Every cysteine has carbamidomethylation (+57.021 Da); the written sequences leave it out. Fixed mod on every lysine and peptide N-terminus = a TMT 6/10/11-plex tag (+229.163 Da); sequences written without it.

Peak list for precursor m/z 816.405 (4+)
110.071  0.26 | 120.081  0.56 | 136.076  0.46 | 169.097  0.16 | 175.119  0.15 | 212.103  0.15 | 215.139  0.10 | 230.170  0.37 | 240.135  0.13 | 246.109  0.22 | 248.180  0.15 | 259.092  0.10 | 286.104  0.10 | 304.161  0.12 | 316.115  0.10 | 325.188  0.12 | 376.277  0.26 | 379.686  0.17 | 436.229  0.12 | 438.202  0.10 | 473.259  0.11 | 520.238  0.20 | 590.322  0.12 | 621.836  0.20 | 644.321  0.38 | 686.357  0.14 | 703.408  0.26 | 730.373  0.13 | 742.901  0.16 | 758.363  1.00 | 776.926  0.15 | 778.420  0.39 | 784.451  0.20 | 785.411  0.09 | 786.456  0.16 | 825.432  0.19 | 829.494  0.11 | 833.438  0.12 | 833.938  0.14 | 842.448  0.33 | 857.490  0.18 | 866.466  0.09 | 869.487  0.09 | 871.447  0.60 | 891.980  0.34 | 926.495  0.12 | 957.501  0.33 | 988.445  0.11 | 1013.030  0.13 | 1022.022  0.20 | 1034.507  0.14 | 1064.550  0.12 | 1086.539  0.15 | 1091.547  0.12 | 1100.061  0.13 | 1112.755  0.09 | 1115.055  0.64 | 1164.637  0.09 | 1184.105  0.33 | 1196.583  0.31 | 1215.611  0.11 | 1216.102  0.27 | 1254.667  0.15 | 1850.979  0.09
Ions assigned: {"175.12": "y(1)", "304.16": "y(2)", "520.24": "y(4)", "621.84": "y(8)(2+)", "686.36": "y(9)(2+)", "742.90": "y(10)(2+)", "778.42": "y(11)(2+)", "842.45": "y(12)(2+)", "891.98": "y(13)(2+)", "957.50": "y(14)(2+)", "1022.02": "y(15)(2+)", "1086.54": "y(16)(2+)", "1115.06": "y(17)(2+)", "1196.58": "y(18)(2+)", "473.26": "b(3)", "644.32": "b(5)", "758.36": "b(6)", "871.45": "b(7)", "1034.51": "b(8)", "833.44": "y(12)-H2O(2+)", "833.94": "y(12)-NH3(2+)", "730.37": "a(6)", "259.09": "internal-EE", "316.12": "internal-GEE", "110.07": "immonium H", "136.08": "immonium Y", "230.17": "tag ion"}
Interpretation: EGGGNNLYGEEMVQALEHLKDSEER
Posterior probability: 0.99
Formula: C132[13C]8H222N36[15N]2O49S | Monoisotopic mass: 3261.5978 Da | Intensity explained: 56% | Bond coverage: 17 of 24 | From protein: Glutathione synthetase (GSS, A0ABI8A7W8) | Position in protein: 368-392 | Organism: Felis catus | Measured neutral mass: 3261.591 Da

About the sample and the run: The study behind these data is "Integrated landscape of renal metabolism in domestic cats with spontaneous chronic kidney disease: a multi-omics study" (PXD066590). The sample comes from Felis catus. Experimental condition: material: kidney medulla. The peptides come from proteins digested with trypsin. Instrument of acquisition: Orbitrap Fusion Lumos.